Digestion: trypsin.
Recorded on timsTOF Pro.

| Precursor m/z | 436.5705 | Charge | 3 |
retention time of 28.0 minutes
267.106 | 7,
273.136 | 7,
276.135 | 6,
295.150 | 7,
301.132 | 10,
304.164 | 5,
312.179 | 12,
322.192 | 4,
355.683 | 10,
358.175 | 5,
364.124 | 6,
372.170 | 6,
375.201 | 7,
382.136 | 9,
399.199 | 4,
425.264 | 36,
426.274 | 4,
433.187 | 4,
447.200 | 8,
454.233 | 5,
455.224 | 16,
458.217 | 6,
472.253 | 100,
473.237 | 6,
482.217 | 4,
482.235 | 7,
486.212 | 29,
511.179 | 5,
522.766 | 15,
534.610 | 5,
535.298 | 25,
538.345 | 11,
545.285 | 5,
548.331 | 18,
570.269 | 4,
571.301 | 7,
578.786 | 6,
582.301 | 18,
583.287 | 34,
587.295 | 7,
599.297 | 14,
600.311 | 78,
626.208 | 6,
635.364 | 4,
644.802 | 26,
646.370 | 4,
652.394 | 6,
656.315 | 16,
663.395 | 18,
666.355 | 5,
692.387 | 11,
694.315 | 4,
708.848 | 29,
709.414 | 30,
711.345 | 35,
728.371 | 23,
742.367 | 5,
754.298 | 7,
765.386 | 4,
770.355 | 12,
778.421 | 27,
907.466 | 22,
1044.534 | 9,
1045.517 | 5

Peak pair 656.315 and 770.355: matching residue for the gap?
The two peaks differ by 114.040; this matches asparagine (N), residue mass 114.043.

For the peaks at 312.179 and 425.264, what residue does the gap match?
The residue mass of leucine or isoleucine (L/I) is 113.084, which matches the gap of 113.085.

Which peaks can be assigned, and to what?
312.18 -> y2; 425.26 -> y3; 538.35 -> y4; 652.39 -> y5; 709.41 -> y6; 301.13 -> b2; 372.17 -> b3; 486.21 -> b5; 599.30 -> b6; 656.32 -> b7; 770.36 -> b8; 295.15 -> y2-NH3; 635.36 -> y5-NH3; 692.39 -> y6-NH3; 273.14 -> a2; 458.22 -> a5; 571.30 -> a6; 742.37 -> a8

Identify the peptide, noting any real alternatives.
1) HYAGGIGNILHR	secure

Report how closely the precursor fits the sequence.
The error is +0.2 ppm, given a calculated m/z of 436.5704.

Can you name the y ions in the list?
y2, y3, y4, y5 and y6.

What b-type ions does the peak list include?
b2, b3, b5, b6, b7 and b8.

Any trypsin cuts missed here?
Zero.